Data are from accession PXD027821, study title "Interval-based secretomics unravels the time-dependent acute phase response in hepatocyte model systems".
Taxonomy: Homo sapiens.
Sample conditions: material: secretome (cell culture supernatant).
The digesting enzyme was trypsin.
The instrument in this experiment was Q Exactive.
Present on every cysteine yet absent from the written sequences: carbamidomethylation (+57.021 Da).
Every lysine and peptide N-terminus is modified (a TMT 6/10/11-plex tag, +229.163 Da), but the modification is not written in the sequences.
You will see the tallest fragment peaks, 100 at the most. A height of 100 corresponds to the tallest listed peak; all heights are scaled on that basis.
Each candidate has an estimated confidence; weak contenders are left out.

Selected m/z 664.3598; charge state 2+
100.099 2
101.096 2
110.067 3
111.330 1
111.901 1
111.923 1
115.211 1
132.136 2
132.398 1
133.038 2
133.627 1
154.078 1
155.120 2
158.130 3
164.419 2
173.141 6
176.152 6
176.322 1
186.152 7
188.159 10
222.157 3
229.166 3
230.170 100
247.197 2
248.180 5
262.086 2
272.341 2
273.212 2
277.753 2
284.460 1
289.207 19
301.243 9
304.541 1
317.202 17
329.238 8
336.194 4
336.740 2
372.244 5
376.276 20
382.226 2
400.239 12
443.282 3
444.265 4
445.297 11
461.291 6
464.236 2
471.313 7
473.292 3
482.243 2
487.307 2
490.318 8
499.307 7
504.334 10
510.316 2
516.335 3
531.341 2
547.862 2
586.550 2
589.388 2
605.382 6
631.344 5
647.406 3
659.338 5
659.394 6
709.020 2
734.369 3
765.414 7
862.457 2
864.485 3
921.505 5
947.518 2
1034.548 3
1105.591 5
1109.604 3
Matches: {"SM(ox)VCTQK": "99%"}
PTMs: oxidation on M2
Elemental formula: C49[13C]8H100N12[15N]2O17S2
Calculated monoisotopic mass: 1326.7041 Da
Share of listed intensity explained: 51%
Cleavages seen: 6 of 6
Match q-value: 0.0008
Ions assigned:
m/z 230.170: intact tag
m/z 289.207: a1
m/z 317.202: b1
m/z 376.276: y1
m/z 400.239: b2-CH4SO
m/z 464.236: b2
m/z 487.307: y2-NH3
m/z 499.307: b3-CH4SO
m/z 504.334: y2
m/z 605.382: y3
m/z 659.338: b4-CH4SO
m/z 765.414: y4
m/z 864.485: y5
m/z 947.518: y6-CH4SO